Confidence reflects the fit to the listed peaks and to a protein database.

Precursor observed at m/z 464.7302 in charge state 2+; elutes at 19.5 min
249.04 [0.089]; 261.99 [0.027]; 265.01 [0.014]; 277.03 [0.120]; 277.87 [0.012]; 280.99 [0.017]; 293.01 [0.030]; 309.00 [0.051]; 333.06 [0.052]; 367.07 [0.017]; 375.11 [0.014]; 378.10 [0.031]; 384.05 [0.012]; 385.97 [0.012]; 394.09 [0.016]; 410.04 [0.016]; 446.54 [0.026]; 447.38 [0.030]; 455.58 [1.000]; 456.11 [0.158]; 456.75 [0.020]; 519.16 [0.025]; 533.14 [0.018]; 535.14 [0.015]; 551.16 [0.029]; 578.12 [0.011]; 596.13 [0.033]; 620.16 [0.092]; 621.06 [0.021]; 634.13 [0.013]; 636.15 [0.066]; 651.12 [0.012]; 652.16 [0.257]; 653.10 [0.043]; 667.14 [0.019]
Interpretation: IYTM(ox)AADK, fair
Peaks accounted for:
y2	261.99
y3	333.06
y5	551.16
y6	652.16
b2	277.03
b3	378.10
b5	596.13
a2	249.04
precursor-H2O++	455.58
y6 isotope	653.10

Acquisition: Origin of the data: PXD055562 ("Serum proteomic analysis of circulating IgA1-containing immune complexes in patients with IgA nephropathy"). Source species: Homo sapiens. Proteolytic enzyme: trypsin. Spectra from LTQ Orbitrap Velos. Expect fragment mass errors of up to 0.5 m/z.